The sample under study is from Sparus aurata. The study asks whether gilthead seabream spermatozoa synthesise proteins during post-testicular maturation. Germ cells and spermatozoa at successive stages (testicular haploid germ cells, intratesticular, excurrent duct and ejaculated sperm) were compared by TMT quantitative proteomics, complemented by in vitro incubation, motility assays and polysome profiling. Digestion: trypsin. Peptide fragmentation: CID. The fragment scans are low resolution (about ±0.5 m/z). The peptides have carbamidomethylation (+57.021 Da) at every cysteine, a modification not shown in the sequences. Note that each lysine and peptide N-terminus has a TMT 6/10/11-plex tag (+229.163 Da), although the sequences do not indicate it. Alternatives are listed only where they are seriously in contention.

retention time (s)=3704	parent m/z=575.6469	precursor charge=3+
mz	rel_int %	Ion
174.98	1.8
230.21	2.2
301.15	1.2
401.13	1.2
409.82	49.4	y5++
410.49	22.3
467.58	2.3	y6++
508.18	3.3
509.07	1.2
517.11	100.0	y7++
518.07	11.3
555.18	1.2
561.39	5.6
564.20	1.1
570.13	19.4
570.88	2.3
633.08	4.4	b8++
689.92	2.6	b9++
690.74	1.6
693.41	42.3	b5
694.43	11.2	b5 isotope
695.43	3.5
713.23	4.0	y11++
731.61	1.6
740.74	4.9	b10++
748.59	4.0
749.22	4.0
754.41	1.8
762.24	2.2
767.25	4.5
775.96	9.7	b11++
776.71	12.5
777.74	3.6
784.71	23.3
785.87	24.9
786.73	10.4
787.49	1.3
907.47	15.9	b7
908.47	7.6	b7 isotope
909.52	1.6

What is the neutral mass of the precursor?
The expression (m/z − 1.00728) × 3 evaluates to 1723.919 Da.

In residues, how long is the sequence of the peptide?
The peptide is 12 residues long.

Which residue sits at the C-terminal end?
Residue: arginine (R).

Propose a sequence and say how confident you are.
{"AGGYDVDKNTAR": "confident"}